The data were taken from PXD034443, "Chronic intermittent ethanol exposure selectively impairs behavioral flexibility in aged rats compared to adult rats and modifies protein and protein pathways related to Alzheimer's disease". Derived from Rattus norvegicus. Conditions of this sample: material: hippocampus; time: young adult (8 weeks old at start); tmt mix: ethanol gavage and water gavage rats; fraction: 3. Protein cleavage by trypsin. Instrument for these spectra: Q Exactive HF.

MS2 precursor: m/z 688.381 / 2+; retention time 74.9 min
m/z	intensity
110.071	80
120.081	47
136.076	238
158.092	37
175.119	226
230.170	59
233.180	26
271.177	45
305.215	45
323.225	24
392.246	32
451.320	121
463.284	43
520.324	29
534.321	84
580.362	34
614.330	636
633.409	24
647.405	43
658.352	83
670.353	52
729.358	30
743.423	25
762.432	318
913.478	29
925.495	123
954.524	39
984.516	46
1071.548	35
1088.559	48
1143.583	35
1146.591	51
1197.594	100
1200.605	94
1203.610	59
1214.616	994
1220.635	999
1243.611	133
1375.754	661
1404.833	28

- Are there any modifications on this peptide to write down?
  Yes, modified as follows: a TMTpro tag on the N-terminus.

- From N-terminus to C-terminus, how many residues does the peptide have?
  Length: 9 residues.

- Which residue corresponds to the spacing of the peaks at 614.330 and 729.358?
  Here the gap is 115.028, a match for aspartate (D) with its residue mass of 115.027.

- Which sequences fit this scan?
  [TMTpro]-SAAIDYYLR
Probability correct: 0.99

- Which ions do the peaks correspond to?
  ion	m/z
y1+ +R	175.119
y4+ +YYL	614.330
y5+ +D	729.358
y7+ +AI	913.478
y8+ +A	984.516
b1+ +[TMTpro]-S	392.246
b2+ +A	463.284
b3+ +A	534.321
b4+ +I	647.405
b5+ +D	762.432
b6+ +Y	925.495
b7+ +Y	1088.559
y1-NH3+	158.092
y2-NH3+	271.177
prec+	1375.754
imm. Y	136.076
intact tag	305.215